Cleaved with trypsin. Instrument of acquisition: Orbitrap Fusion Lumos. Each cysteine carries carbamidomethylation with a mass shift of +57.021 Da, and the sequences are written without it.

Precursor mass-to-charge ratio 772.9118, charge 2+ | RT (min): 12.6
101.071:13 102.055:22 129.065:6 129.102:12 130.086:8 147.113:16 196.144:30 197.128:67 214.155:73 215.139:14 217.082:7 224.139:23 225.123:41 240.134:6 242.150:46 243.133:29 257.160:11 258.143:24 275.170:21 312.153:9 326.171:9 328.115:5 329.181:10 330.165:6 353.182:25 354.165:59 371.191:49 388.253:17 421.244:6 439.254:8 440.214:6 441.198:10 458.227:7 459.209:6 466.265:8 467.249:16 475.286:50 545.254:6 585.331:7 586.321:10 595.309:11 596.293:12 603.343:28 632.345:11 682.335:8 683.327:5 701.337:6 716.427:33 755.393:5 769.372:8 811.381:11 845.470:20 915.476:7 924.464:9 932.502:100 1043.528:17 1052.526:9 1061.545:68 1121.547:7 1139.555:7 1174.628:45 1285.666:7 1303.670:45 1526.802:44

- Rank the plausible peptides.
  1. QLELESELQSLQK (confidence 0.99)

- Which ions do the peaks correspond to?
  101.07 a1, 102.06 immonium E, 129.10 y1-H2O, 130.09 y1-NH3, 147.11 y1, 214.16 a2, 215.14 int LE-CO, 217.08 int ES, 224.14 b2-H2O, 225.12 b2-NH3, 242.15 b2, 243.13 int LE, 257.16 y2-H2O, 258.14 y2-NH3, 275.17 y2, 312.15 int LES-H2O, 329.18 int LQS, 330.17 int LES, 353.18 b3-H2O, 354.17 b3-NH3, 371.19 b3, 388.25 y3, 459.21 int ELES, 466.27 b4-H2O, 467.25 b4-NH3, 475.29 y4, 585.33 y5-H2O, 586.32 y5-NH3, 595.31 b5-H2O, 596.29 b5-NH3, 603.34 y5, 682.34 b6-H2O, 683.33 b6-NH3, 716.43 y6, 811.38 b7-H2O, 845.47 y7, 915.48 y8-NH3, 924.46 b8-H2O, 932.50 y8, 1043.53 y9-H2O, 1052.53 b9-H2O, 1061.55 y9, 1139.56 b10-H2O, 1174.63 y10, 1285.67 y11-H2O, 1303.67 y11

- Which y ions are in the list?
  y1, y2, y3, y4, y5, y6, y7, y8, y9, y10 and y11.

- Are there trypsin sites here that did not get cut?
  The peptide contains none.